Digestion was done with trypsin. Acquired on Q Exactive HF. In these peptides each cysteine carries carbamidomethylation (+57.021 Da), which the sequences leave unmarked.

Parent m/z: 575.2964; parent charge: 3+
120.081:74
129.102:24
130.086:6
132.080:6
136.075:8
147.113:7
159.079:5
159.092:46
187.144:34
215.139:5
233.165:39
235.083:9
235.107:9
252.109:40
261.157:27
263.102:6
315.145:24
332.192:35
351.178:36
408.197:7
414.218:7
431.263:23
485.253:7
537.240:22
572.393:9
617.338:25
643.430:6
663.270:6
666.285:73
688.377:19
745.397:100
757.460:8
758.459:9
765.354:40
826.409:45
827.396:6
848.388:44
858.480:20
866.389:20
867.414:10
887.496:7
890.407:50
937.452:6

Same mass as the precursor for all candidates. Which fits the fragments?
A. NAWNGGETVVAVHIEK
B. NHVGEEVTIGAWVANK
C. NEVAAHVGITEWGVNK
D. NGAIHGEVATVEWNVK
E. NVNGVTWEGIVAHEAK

Selected: B, NHVGEEVTIGAWVANK. Matched b and y ions by option: 1 for A, 15 for B, 2 for C, 1 for D and 1 for E.

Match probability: 99%
Identified fragments: 745.40: y7, 666.29: b6, 159.09: immonium W, 848.39: b8-H2O, 765.35: b7, 252.11: b2, 351.18: b3, 332.19: y3, 187.14: internal TI-CO, 261.16: y2, 617.34: y5, 315.15: internal GAW, 129.10: y1-H2O, 431.26: y4, 537.24: b5, 858.48: y8, 866.39: b8, 688.38: y6, 235.08: b2-NH3, 147.11: y1, 408.20: b4, 130.09: y1-NH3, 215.14: internal TI